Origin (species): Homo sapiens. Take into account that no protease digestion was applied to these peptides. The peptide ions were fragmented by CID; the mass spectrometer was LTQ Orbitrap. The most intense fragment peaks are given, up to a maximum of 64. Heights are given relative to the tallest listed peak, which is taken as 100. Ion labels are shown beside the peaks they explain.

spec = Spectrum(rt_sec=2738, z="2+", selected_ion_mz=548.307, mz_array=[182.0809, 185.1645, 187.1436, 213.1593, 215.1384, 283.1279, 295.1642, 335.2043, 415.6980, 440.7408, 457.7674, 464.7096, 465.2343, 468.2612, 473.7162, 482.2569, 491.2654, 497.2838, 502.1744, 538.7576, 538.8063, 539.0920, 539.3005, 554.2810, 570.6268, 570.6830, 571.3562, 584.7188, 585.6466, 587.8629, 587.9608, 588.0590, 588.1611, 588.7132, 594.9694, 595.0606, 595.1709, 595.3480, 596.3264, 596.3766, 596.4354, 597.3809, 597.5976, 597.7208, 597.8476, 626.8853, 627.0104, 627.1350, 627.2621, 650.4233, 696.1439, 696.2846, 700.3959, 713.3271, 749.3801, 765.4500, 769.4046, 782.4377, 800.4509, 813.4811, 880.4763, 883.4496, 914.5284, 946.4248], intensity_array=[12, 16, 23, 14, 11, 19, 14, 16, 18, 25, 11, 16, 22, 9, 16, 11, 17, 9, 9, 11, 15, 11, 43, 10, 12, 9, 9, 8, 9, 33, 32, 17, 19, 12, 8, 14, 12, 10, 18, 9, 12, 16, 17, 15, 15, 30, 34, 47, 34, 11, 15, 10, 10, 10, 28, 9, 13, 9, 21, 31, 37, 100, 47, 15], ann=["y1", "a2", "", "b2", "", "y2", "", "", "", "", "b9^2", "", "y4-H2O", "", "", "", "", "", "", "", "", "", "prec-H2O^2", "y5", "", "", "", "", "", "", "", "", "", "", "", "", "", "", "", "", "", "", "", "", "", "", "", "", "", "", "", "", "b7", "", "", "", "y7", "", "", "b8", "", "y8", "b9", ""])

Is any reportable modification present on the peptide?
No reportable modification.

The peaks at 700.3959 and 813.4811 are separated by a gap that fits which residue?
The gap equals 113.0852 and corresponds to leucine or isoleucine (L/I), which has a residue mass of 113.0841.

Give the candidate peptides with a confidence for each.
{"VINSKASLTY": 0.99}

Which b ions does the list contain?
b2, b7, b8 and b9.